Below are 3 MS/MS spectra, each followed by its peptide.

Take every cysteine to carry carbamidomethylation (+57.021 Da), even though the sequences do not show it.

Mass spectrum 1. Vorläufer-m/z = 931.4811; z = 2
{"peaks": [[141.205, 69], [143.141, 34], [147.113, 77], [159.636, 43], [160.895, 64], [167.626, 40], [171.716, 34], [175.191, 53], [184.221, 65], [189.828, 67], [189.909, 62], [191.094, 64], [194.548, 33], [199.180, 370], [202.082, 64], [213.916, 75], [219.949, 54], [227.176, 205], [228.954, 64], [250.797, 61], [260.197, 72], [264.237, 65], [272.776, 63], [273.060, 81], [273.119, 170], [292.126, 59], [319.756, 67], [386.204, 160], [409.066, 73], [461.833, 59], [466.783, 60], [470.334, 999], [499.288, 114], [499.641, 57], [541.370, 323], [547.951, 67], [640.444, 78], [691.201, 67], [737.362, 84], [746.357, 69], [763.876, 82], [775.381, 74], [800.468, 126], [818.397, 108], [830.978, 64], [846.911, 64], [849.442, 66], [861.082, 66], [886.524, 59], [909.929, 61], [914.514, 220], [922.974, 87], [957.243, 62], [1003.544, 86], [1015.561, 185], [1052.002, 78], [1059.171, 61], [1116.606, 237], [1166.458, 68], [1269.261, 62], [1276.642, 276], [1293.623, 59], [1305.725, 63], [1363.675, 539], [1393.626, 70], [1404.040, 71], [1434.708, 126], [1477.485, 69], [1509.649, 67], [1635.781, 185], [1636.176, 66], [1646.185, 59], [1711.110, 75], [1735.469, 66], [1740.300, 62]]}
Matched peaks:
147.11 y1
199.18 a2
202.08 internal SN
227.18 b2
260.20 y2
273.12 internal SNA
386.20 internal ISNA
470.33 y4
499.29 b5
541.37 y5
640.44 y6
746.36 b7
800.47 y7
818.40 y15++
914.51 y8
922.97 p-NH3++
1015.56 y9
1116.61 y10
1276.64 y11
1363.68 y12
1434.71 y13
1635.78 y15
Ranking:
#1 IISNASCTTNCVAPLIK: 99%
Error: +2.1 ppm
Cleavages seen: 13 of 16

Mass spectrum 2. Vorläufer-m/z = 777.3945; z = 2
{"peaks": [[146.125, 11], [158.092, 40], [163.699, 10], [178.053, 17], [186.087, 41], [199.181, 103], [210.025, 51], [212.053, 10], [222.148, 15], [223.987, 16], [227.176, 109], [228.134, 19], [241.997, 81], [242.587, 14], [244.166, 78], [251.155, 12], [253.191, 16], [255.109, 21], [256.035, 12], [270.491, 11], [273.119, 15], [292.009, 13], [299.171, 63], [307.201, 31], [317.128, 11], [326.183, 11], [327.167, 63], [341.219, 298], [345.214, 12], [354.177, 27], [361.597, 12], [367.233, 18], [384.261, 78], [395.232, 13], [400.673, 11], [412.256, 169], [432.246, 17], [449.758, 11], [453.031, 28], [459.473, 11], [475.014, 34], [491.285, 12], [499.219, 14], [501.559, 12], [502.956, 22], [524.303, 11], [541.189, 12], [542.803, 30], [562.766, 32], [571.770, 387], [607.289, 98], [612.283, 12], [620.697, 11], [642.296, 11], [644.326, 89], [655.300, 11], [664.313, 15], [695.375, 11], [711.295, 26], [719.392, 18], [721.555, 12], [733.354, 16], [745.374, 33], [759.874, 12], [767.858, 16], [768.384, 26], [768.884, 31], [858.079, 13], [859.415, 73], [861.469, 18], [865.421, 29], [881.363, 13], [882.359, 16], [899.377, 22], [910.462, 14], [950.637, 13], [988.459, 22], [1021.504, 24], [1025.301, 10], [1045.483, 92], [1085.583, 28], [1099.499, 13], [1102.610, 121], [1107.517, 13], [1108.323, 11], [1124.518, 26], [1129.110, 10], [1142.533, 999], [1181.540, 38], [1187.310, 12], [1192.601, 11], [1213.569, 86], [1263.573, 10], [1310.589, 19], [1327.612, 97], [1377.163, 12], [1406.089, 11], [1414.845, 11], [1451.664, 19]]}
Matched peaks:
158.09 internal NA-CO
186.09 internal NA
199.18 a2
227.18 b2
228.13 internal LN
244.17 y2
299.17 internal LNA
341.22 b3
345.21 y3
384.26 a4
395.23 b4-NH3
412.26 b4
432.25 y4
499.22 internal PGENT
562.77 y11-H2O++
571.77 y11++
607.29 y12++
644.33 y6
655.30 y13-H2O++
664.31 y13++
695.38 b7
745.37 y7
768.38 p-H2O++
768.88 p-NH3++
859.42 y8
910.46 b9
988.46 y9
1045.48 y10
1124.52 y11-H2O
1142.53 y11
1213.57 y12
1310.59 y13-NH3
1327.61 y13
Ranking:
#1 LLNAPGENTPDSTPK: 99%
Error: +0.7 ppm
Cleavages seen: 11 of 14

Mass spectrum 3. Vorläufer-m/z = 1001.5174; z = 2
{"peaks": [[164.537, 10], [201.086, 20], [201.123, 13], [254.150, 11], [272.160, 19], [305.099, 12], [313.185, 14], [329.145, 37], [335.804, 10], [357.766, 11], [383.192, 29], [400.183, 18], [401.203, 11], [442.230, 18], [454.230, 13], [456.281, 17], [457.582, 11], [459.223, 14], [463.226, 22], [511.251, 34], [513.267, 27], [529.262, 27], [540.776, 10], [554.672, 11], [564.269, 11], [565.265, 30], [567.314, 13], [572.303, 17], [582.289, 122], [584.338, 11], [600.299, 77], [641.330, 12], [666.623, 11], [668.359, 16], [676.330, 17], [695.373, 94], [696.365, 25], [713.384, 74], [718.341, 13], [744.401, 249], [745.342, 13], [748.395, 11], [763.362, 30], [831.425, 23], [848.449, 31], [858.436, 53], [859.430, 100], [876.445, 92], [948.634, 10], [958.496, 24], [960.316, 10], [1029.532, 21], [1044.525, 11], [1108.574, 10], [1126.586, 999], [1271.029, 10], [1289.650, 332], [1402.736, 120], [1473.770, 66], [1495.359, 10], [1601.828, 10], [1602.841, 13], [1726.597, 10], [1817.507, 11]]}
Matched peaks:
201.09 internal AE
201.12 b2
254.15 b3-H2O
272.16 b3
313.19 internal QAL
329.15 internal AEQ
383.19 b4-H2O
400.18 internal AEQA
401.20 b4
442.23 internal LAEQ
463.23 y4
511.25 b5-H2O
529.26 b5
572.30 a6
582.29 b6-H2O
600.30 b6
695.37 b7-H2O
713.38 b7
744.40 y7
848.45 a8
858.44 b8-H2O
859.43 y8
876.45 b8
958.50 y9
1029.53 y10
1108.57 y11-H2O
1126.59 y11
1289.65 y12
1402.74 y13
1473.77 y14
1601.83 y15
1602.84 y15 13C
Ranking:
#1 SLAEQALYPAVDPLASNSR: 99%
Error: +1.8 ppm
Cleavages seen: 12 of 18

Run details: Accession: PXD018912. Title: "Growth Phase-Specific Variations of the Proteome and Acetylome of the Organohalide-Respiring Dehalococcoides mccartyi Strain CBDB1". The sample originates from Dehalococcoides mccartyi CBDB1. The study examines how the proteome and the lysine acetylome of the organohalide-respiring bacterium Dehalococcoides mccartyi strain CBDB1 change across growth phases when it grows on 1,2,3-trichlorobenzene. Triplicate cultures were harvested in exponential and stationary phase. A second experiment also covered the inoculum and a control culture without electron acceptor, alongside transcript quantification of reductive dehalogenase genes. Recorded for this sample: strain: CBDB1; material: cells; medium: carbonate-buffered synthetic medium with acetate, hydrogen and 1,2,3-trichlorobenzene. For digestion, trypsin was used.